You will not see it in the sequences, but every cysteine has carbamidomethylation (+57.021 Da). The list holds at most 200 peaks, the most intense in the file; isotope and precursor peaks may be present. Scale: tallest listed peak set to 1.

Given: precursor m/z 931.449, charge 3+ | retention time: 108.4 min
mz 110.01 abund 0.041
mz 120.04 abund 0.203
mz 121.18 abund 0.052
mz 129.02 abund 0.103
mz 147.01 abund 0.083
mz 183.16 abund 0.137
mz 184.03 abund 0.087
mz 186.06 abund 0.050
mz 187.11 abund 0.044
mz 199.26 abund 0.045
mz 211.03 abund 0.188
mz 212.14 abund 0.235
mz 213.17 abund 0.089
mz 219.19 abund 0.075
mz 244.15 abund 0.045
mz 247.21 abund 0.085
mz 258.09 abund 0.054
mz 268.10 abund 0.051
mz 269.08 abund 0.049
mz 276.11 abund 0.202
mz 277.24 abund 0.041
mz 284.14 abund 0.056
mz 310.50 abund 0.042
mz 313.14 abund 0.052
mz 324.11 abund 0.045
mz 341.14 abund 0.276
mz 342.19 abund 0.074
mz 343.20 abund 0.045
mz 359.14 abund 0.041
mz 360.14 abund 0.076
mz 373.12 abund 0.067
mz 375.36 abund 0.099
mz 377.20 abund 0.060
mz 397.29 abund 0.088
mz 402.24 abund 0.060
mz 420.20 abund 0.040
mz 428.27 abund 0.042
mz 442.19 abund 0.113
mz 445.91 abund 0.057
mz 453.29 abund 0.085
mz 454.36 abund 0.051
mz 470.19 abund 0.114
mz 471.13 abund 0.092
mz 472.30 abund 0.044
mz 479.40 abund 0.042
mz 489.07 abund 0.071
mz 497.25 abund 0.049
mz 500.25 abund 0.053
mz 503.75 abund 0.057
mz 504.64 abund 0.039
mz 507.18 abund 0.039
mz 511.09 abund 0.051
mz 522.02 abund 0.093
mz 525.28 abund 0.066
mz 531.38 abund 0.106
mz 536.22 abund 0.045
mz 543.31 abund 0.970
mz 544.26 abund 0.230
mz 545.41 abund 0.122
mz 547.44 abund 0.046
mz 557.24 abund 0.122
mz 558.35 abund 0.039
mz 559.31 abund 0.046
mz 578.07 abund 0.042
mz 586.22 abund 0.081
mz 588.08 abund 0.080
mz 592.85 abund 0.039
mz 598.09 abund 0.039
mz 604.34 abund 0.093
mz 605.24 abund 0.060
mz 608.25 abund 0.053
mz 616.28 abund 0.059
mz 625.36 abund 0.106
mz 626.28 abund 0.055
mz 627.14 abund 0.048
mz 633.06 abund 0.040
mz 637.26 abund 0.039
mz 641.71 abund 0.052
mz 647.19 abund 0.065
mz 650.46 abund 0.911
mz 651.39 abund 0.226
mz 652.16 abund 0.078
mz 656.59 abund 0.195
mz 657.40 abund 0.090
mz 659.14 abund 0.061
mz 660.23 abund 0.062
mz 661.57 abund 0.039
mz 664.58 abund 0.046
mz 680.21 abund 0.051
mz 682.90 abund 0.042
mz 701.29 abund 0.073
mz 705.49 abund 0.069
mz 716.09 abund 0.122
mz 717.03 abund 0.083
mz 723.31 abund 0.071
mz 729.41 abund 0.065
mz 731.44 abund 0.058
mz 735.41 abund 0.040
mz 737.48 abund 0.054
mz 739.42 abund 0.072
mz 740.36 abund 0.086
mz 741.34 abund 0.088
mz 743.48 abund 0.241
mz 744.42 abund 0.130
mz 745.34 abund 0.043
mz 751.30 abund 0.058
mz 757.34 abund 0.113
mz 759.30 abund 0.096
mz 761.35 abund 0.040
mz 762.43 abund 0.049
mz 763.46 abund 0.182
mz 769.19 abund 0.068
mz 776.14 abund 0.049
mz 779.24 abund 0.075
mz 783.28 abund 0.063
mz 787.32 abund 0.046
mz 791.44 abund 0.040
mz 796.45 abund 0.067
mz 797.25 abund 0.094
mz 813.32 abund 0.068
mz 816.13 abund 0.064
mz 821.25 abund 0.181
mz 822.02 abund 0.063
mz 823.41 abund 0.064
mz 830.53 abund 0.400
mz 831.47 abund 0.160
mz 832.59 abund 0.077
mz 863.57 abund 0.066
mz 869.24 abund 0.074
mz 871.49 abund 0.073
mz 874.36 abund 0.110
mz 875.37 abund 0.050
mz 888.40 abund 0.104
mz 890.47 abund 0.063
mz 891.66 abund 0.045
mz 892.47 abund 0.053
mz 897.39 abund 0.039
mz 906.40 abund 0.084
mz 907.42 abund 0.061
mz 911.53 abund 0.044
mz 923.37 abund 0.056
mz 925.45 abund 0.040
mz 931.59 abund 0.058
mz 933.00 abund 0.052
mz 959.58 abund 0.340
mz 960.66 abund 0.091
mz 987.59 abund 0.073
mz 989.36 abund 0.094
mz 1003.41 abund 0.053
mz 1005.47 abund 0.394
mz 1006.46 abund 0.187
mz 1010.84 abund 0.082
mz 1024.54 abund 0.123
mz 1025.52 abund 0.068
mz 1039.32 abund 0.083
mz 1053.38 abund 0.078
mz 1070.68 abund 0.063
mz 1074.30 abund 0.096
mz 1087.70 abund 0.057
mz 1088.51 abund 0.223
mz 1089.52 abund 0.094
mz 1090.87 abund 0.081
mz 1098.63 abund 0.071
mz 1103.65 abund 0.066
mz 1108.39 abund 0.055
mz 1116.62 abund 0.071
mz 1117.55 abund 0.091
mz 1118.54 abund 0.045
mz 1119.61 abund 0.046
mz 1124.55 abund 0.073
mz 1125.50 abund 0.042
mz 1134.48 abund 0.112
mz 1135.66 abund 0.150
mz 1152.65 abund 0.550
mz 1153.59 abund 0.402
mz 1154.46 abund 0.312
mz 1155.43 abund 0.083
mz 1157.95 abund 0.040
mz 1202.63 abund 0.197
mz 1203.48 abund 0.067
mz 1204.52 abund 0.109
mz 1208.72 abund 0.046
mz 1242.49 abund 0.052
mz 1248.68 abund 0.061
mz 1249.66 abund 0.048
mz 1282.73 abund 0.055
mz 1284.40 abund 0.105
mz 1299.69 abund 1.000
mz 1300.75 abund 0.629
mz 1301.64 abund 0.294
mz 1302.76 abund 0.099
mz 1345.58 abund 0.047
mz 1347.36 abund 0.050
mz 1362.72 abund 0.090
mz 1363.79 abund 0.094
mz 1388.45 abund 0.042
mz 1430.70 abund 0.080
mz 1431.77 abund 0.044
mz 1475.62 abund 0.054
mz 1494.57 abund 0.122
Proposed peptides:
#1 VFLEDTGQDFPLMPNEESSLPAVEK	0.99
Formula: C124H190N28O43S
Calculated mass: 2791.3262 Da
Bonds covered: 18 of 24
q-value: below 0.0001
Protein: Golgin subfamily B member 1 (GOLGB1, Q14789)
Location: 613-637
Species: Homo sapiens
Measured neutral mass: 2791.325 Da
Residues the ladder does not order: V1-F2, L3-D5, T6-G7, P11-L12, P21-A22
What each peak is: 120.04 -> immonium F, 147.01 -> y1, 219.19 -> a2, 247.21 -> b2, 276.11 -> y2, 375.36 -> y3, 428.27 -> y4-18, 543.31 -> y5, 544.26 -> y5+i, 604.34 -> b5, 650.46 -> y12^2, 656.59 -> y6, 657.40 -> y6+i, 716.09 -> y13^2, 743.48 -> y7, 762.43 -> b7, 763.46 -> y14-18^2, 821.25 -> y15^2, 830.53 -> y8, 831.47 -> y8+i, 890.47 -> b8, 891.66 -> b8+i, 959.58 -> y9, 960.66 -> y9+i, 1005.47 -> b9, 1006.46 -> b9+i, 1088.51 -> y10, 1089.52 -> y10+i, 1134.48 -> b10-18, 1152.65 -> y21^2 or b10, 1202.63 -> y11, 1203.48 -> y11+i, 1299.69 -> y12, 1300.75 -> y12+i, 1362.72 -> b12, 1363.79 -> b12+i, 1430.70 -> y13, 1431.77 -> y13+i

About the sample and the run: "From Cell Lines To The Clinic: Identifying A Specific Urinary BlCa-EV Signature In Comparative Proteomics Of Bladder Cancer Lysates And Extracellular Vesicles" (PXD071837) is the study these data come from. Species sampled: Homo sapiens. Proteins were proteolysed with trypsin. Fragment spectra were generated by HCD and measured on Orbitrap Eclipse. Expect fragment mass errors of up to 0.5 m/z.